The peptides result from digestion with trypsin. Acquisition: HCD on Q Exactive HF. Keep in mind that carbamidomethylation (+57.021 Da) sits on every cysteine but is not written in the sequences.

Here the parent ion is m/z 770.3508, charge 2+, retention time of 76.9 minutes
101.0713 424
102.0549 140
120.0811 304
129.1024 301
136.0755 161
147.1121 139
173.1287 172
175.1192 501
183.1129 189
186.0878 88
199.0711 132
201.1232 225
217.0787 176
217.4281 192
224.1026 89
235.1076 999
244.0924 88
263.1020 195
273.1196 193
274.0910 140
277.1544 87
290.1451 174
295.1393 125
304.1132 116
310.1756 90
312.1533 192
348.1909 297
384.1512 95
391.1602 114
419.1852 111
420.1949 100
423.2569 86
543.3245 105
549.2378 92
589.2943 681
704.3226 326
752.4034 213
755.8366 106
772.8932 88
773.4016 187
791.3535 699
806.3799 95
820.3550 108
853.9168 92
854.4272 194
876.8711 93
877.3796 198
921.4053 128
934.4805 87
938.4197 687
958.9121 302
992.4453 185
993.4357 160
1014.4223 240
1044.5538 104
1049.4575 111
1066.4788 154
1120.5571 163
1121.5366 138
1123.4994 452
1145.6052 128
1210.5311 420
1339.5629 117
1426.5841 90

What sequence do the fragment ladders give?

Precursor m/z 770.3508 at 2+ works out to 1538.687 Da neutral mass.

y series, C-terminal residue first, counted from water plus a proton (19.018):
y1 175.1192: +156.1014 = R
y2 290.1451: +115.0259 = D
y3 419.1852: +129.0401 = E
y5 589.2943: +170.1091 = possibly A + V, or G + L/I
y6 704.3226: +115.0283 = D
y7 791.3535: +87.0309 = S
y8 938.4197: +147.0662 = F
y9 1066.4788: +128.0591 = Q
y10 1123.4994: +57.0206 = G
y11 1210.5311: +87.0317 = S
y12 1339.5629: +129.0318 = E
Subtracting the last y ion from MH+: 200.13 = possibly L/I + S, or T + V

From these steps alone: [200.13]ESGQFSD[170.1091]EDR.

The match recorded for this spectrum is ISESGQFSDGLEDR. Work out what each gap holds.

200.13: IS, 200.116 by calculation
170.1091: GL, 170.106 by calculation
The peptide's calculated mass is 1538.685 Da.

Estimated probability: 99%
Identified fragments:
mz,ion
175.12,y1
290.15,y2
419.19,y3
589.29,y5
704.32,y6
791.35,y7
938.42,y8
1066.48,y9
1123.50,y10
1210.53,y11
1339.56,y12
201.12,b2
273.12,y2-NH3
921.41,y8-NH3
1049.46,y9-NH3
183.11,b2-H2O
312.15,b3-H2O
173.13,a2
186.09,GQ internal
235.11,FS internal
304.11,SES internal
101.07,Imm-Q
102.05,Imm-E
120.08,Imm-F